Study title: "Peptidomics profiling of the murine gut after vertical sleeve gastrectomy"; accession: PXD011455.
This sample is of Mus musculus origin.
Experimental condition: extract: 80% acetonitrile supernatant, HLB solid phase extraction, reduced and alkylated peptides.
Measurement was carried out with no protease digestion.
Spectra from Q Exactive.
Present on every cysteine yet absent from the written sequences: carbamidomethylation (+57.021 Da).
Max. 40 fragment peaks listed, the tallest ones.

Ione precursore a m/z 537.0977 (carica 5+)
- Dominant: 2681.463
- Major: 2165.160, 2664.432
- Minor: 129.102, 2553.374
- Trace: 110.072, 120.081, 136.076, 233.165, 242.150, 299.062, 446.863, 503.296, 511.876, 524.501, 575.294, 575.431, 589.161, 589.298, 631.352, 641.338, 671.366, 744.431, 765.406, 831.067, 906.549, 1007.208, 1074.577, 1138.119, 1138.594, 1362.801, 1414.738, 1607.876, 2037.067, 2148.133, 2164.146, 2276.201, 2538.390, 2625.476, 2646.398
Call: KFLQPGSQRKPPMDAKQIQEARK (fairly high)
Mods: none
Formula: C117H197N37O33S
Monoisotopic mass: 2680.4595 Da
Bond coverage: 6 of 22
Order not shown by the fragments: F2-Q4, P5-P11, P12-Q17, E20-K23
Annotation: {"y4": 503.30, "y5": 631.35, "y6": 744.43, "y12": 1414.74, "y19": 2165.16, "y22": 2553.37, "y1-H2O": 129.10, "y19-NH3": 2148.13, "y19-NH3++": 1074.58, "y20-NH3": 2276.20, "y20-H2O++": 1138.12, "y20-NH3++": 1138.59, "precursor": 2681.46, "immonium F": 120.08}